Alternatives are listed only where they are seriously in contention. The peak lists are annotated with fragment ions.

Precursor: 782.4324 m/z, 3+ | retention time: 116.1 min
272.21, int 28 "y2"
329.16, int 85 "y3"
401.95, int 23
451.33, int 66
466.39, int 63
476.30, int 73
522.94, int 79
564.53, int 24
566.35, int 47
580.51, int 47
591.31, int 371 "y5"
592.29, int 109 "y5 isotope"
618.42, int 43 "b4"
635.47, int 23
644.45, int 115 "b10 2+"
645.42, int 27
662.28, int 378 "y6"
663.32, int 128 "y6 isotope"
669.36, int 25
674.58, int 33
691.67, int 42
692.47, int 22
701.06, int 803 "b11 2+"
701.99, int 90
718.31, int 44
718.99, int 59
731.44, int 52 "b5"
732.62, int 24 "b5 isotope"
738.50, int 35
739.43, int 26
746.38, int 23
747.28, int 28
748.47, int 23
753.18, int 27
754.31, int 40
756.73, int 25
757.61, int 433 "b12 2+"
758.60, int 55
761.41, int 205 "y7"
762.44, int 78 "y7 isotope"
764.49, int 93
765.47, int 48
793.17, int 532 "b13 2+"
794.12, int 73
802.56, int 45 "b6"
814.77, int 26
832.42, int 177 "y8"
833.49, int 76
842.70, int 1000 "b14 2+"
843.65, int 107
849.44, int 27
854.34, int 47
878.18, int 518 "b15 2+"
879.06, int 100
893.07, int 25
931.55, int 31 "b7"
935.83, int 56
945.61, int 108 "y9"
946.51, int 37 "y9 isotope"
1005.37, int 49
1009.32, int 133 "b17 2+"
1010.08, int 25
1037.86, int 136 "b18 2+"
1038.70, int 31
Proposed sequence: (+304.21)-GNAALAELDQLLAVADFGPR
Confidence: 99%
Close rivals: none in contention
Explained intensity: 75%
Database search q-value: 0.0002
From protein: Putative ribosome-binding factor A, mitochondrial (RBFA, Q8N0V3)
Species: Homo sapiens
Measured neutral mass: 2344.275 Da

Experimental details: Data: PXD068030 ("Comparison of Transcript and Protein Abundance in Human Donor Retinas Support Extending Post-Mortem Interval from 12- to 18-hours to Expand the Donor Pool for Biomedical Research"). In terms of species, the sample is from Homo sapiens. Sample conditions: material: retina (macular punch inferior to fovea); mixed in multiplex: post-mortem interval 12 h and 18 h, 7 donors; fraction: high pH fraction 29% acetonitrile. The protease used was trypsin. Fragmentation by CID; spectra measured on Orbitrap Eclipse. Fragments were measured at unit resolution, so match them within 0.5 m/z.